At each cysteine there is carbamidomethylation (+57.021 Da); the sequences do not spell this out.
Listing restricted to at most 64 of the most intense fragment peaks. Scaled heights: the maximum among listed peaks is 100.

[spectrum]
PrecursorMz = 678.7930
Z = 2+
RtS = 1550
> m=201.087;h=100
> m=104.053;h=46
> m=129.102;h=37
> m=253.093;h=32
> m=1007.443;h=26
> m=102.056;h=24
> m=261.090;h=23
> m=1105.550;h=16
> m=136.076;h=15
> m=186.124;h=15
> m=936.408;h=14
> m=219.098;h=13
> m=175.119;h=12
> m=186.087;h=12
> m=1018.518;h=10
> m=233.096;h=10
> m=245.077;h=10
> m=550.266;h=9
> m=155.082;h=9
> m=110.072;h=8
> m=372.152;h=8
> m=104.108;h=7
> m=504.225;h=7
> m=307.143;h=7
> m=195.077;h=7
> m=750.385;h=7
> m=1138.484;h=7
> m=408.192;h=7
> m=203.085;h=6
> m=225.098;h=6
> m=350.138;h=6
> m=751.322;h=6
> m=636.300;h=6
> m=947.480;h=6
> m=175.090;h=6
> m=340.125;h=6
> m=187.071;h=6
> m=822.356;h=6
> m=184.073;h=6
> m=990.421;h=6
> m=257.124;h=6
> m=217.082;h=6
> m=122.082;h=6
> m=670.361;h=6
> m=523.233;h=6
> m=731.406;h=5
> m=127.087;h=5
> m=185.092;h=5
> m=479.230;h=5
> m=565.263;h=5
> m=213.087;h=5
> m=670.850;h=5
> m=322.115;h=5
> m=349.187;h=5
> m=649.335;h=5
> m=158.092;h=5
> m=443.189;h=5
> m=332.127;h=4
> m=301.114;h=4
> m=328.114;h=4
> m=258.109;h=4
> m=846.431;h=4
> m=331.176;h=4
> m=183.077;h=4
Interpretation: GKYSEADANAMEA (99%)
Modified residues: none
Elemental formula: C55H85N15O23S
Precursor error: +3.8 ppm
Intensity explained: 60%
Bond coverage: 9 of 12
Precursor neutral mass: 1355.571 Da
Peak annotations: 201.087 (y2-H2O+), 104.053 (Imm-M), 1007.443 (b10+), 102.056 (Imm-E), 261.090 (internal-ME), 136.076 (Imm-Y), 186.124 (b2+), 936.408 (b9+), 219.098 (y2+), 186.087 (internal-AN), 233.096 (internal-ME-CO), 372.152 (internal-ADAN), 504.225 (b10++), 1138.484 (b11+), 203.085 (internal-AM), 350.138 (y3+), 751.322 (b7+), 636.300 (b6+), 175.090 (internal-AM-CO), 187.071 (internal-AD), 822.356 (b8+), 990.421 (b10-NH3+), 257.124 (internal-ANA), 217.082 (internal-SE), 565.263 (b5+), 349.187 (b3+), 158.092 (internal-AN-CO), 332.127 (y3-H2O+), 301.114 (internal-DAN), 258.109 (internal-ADA), 331.176 (b3-H2O+)

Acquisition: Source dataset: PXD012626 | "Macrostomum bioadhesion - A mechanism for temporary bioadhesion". The material is from Macrostomum lignano. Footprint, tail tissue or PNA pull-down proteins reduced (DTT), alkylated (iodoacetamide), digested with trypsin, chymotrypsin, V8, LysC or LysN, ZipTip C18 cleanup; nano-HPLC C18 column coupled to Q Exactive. Conditions of this sample: strain: DV1. The digest was prepared with trypsin. Instrument used: Q Exactive. Fragmentation used: HCD.